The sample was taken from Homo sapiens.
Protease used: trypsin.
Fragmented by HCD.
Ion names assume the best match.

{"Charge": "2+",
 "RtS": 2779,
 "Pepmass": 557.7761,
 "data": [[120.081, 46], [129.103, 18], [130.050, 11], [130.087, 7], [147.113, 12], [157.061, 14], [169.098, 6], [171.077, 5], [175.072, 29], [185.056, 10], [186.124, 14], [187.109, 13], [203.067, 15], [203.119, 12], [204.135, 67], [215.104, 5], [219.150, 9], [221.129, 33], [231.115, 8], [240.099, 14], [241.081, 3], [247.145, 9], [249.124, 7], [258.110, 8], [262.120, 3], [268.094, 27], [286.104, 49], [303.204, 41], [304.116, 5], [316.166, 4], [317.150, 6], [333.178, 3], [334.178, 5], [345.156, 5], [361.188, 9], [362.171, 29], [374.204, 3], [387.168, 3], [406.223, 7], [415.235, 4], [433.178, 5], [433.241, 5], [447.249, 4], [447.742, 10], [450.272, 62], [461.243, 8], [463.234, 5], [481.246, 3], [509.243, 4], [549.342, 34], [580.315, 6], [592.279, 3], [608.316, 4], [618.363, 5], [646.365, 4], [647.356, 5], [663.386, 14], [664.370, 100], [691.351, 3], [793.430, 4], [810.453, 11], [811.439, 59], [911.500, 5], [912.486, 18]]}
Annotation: 147.113 y1 +K, 204.135 y2 +G, 303.204 y3 +V, 450.272 y4 +F, 549.342 y5 +V, 664.370 y6 +N[Deamidated], 811.439 y7 +F, 406.223 y7²⁺, 912.486 y8 +T, 203.067 b2 +DS, 304.116 b3 +T, 129.103 y1-H2O, 130.087 y1-NH3, 186.124 y2-H2O, 187.109 y2-NH3, 447.742 y8-H2O²⁺, 185.056 b2-H2O, 286.104 b3-H2O, 433.178 b4-H2O, 175.072 a2, 215.104 internal-N[Deamidated]V, 219.150 internal-VF-CO, 221.129 internal-TF-CO, 231.115 internal-TF-H2O, 247.145 internal-VF, 249.124 internal-TF, 362.171 internal-FN[Deamidated]V, 461.243 internal-N[Deamidated]VFV, 509.243 internal-FN[Deamidated]VF, 120.081 F immonium
Call: DSTFN[Deamidated]VFVGK (0.99)
Monoisotopic mass: 1113.5342 Da | Matched intensity: 76% | Bonds covered: 8 of 9 | Observed mass: 1113.538 Da